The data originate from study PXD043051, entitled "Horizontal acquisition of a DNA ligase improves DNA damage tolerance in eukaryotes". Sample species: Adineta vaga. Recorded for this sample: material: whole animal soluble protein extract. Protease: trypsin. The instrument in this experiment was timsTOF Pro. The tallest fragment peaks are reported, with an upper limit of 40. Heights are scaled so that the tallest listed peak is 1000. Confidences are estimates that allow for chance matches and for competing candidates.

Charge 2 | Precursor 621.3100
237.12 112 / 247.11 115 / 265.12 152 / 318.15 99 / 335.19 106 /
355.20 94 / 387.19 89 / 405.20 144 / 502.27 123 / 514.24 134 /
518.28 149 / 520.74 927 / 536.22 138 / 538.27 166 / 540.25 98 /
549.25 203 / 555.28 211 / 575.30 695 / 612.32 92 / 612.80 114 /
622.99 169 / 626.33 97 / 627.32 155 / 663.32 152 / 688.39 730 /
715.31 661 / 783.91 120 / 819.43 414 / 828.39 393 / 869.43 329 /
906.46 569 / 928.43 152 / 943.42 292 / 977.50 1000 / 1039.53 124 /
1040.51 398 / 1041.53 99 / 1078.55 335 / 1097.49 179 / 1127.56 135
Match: YTASMIGLEEK
Confidence in the match: 99%
Elemental formula: C54H88N12O19S
Mass error: +3.6 ppm
Backbone bonds with an ion: 8 of 10
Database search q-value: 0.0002
Stretches of unproven order: E9-K11
Identified fragments: a2 237.12, b2-H2O 247.11, b2 265.12, b3-H2O 318.15, y3-H2O 387.19, y3 405.20, y4 518.28, b5-H2O 536.22, y5 575.30, y6 688.39, y7 819.43, y8 906.46, y9 977.50, y10 1078.55